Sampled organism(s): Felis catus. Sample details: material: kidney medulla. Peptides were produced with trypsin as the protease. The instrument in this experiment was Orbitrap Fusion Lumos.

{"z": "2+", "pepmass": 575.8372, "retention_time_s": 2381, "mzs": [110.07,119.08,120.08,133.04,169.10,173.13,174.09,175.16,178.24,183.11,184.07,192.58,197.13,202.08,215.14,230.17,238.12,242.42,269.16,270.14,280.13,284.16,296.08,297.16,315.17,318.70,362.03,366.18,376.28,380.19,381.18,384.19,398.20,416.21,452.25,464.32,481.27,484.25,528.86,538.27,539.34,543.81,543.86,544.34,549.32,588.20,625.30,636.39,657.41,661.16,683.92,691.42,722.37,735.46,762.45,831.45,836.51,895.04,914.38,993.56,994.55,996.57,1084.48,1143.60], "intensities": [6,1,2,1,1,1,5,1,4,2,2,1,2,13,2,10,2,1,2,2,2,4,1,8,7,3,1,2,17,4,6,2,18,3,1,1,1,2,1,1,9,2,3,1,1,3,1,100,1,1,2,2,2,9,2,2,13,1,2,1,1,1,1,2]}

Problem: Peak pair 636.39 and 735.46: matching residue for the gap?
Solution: A residue mass of 99.07, that of valine (V), matches the observed gap of 99.07.

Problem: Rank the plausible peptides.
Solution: NSITVPYK[TMT6plex]
Confidence in the match: near certain

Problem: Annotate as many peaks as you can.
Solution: 636.39 (y3+) | 398.20 (b4-H2O+) | 376.28 (y1+) | 202.08 (b2+) | 836.51 (y5+) | 230.17 (tag ion) | 735.46 (y4+) | 539.34 (y2+) | 297.16 (b3-H2O+) | 315.17 (b3+) | 174.09 (a2+) | 416.21 (b4+) | 184.07 (b2-H2O+) | 197.13 (int VP) | 215.14 (int IT)

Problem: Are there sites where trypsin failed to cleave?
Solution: Missed sites: 0.

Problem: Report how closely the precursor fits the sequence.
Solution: Referenced to the computed m/z of 575.8371, the error is +0.2 ppm.

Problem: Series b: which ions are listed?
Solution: b2, b3 and b4.